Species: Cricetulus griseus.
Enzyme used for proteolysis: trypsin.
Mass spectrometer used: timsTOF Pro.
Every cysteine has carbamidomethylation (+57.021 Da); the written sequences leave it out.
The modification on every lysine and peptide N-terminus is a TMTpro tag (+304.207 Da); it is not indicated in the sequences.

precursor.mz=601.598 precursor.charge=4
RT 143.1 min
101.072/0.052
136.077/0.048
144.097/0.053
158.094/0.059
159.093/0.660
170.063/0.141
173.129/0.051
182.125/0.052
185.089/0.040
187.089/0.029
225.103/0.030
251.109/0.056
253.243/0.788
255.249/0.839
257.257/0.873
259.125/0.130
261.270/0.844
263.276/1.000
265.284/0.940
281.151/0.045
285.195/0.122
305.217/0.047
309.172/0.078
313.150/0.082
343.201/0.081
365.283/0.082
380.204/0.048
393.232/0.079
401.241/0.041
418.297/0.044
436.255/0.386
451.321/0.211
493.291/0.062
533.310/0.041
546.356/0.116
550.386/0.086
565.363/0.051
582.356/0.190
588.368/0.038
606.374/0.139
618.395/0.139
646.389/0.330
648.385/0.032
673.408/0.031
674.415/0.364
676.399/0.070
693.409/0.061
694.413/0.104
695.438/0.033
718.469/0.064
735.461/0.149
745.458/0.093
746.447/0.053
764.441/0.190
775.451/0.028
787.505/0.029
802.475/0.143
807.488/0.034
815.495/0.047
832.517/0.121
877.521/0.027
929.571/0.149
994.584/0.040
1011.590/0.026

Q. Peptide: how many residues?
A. The peptide has 17 residues.

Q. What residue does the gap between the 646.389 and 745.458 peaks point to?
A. The interval measures 99.069 and matches valine (V), residue mass 99.068.

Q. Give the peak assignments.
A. 451.321 (y1+ +K); 550.386 (y2+ +V); 735.461 (y4+ +GQ); 832.517 (y5+ +P); 929.571 (y6+ +P); 436.255 (b1+ +M); 533.310 (b2+ +P); 646.389 (b3+ +I); 745.458 (b4+ +V); 802.475 (b5+ +G); 815.495 (y5-NH3+); 618.395 (a3+); 313.150 (internal QSP); 101.072 (imm Q); 159.093 (imm W)

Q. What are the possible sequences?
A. MPIVGLGTWQSPPGQVK [0.99]
Probably co-isolated: TSLSALTQLMK [z=3] - 493.291 (b2+); 582.356 (y2+); 606.374 (b3+); 693.409 (b4+); 695.438 (y3+); 764.441 (b5+)